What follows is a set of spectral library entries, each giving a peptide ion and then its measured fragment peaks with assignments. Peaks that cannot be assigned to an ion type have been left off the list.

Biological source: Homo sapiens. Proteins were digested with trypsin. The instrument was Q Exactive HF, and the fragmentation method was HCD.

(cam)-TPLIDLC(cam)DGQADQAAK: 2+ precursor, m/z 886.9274
1. 129.1025 : 8.5 [y1-H2O]
2. 131.0816 : 17.4 [a1]
3. 147.1129 : 10.3 [y1]
4. 183.1493 : 14.2 [internal-PL-CO]
5. 211.1441 : 23.3 [internal-PL]
6. 218.1499 : 13.1 [y2]
7. 228.1341 : 14.1 [a2]
8. 256.1290 : 100.0 [b2]
9. 289.1868 : 11.3 [y3]
10. 324.2291 : 6.1 [internal-PLI]
11. 341.2174 : 7.3 [a3]
12. 369.2133 : 36.2 [b3]
13. 400.2182 : 7.0 [y4-NH3]
14. 417.2461 : 20.1 [y4]
15. 439.2563 : 19.0 [internal-PLID]
16. 454.3031 : 12.8 [a4]
17. 482.2979 : 20.2 [b4]
18. 532.2703 : 11.4 [y5]
19. 597.3247 : 39.3 [b5]
20. 603.3087 : 14.0 [y6]
21. 710.4111 : 7.9 [b6]
22. 788.3891 : 30.1 [y8]
23. 807.8930 : 22.5 [y15++]
24. 903.4166 : 20.8 [y9]
25. 1063.4474 : 37.7 [y10]
26. 1176.5325 : 25.0 [y11]
27. 1291.5590 : 56.3 [y12]
28. 1404.6439 : 24.9 [y13]
29. 1517.7328 : 9.3 [y14]
30. 1614.7722 : 5.3 [y15]
Confidence: 0.85